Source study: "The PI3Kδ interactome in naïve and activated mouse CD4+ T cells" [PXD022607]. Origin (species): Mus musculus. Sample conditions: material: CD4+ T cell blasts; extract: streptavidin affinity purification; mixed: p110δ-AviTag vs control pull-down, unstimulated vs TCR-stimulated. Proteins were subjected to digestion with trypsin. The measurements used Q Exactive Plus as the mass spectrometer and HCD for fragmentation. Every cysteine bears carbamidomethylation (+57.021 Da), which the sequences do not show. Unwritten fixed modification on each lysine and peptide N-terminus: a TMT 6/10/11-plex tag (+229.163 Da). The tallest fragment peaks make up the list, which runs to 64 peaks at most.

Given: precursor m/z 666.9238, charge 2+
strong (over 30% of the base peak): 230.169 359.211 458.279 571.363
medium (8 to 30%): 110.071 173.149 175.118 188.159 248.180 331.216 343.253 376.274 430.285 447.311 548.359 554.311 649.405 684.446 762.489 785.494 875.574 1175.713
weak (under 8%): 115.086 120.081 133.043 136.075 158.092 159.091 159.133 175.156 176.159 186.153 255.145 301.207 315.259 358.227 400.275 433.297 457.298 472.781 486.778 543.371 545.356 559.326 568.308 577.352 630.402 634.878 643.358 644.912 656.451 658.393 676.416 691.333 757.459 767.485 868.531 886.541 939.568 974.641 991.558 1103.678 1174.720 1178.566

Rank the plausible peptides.
EVLLTTAK
Certainty: very high, 99%

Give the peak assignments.
intact tag	230.169
a1	331.216
b1	359.211
y1	376.274
a2	430.285
y2	447.311
b2	458.279
a3	543.371
y3	548.359
b3	571.363
y4	649.405
a4	656.451
b4	684.446
y5	762.489
b5-18	767.485
b5	785.494
b6-18	868.531
y6	875.574
b6	886.541
b7-18	939.568
y7	974.641

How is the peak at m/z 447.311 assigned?
The ion at m/z 447.311 is y2, corresponding to the last 2 residues (AK), charge 1+.

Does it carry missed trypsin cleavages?
None were missed.